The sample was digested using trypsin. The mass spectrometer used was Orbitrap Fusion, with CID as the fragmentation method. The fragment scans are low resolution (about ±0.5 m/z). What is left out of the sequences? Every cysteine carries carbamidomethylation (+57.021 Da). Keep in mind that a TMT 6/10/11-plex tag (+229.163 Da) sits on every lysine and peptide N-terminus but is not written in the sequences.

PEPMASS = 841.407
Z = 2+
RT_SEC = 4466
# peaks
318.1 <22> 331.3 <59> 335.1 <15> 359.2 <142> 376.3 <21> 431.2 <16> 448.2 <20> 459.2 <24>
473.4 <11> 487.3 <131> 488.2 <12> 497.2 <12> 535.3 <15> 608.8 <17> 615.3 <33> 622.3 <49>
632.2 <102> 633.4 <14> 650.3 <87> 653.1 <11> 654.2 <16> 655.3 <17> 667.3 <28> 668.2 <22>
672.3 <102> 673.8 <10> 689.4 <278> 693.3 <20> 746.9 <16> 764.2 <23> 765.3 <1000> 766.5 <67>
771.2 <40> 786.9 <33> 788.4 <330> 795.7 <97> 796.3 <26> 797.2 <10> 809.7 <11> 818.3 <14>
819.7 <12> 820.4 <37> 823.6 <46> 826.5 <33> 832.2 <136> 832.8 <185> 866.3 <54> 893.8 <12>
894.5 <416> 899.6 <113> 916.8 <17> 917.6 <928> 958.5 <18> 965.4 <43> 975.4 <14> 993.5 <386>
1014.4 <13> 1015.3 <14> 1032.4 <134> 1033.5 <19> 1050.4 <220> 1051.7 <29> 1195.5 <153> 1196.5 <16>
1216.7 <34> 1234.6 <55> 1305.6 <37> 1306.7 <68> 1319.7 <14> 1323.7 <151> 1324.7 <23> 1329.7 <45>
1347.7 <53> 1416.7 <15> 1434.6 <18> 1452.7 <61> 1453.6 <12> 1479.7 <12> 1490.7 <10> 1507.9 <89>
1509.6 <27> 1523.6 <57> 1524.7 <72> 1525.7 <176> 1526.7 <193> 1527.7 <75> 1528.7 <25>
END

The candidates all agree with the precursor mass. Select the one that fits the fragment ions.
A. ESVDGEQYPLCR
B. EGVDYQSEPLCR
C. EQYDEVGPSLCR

C
Ion types: b and y; matched: 8 for A, 8 for B and 21 for C.

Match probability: 99%
Matched peaks: 765.3: b4, 917.6: y8, 894.5: b5, 993.5: b6, 788.4: y7, 689.4: y6, 1050.4: b7, 1195.5: y10, 1323.7: y11, 359.2: b1, 832.2: prec-H2O++, 1032.4: y9, 487.3: b2, 899.6: y8-H2O, 632.2: y5 or b3-H2O, 672.3: y6-NH3, 1507.9: b11, 650.3: b3, 1306.7: y11-NH3, 331.3: a1, 1234.6: b9, 866.3: a5, 1347.7: b10, 622.3: a3, 1329.7: b10-H2O, 965.4: a6, 1305.6: y11-H2O, 1216.7: b9-H2O, 615.3: y5-NH3, 1324.7: y11 iso1, 318.1: y2-NH3, 448.2: y3, 1196.5: y10 iso1, 488.2: b2 iso1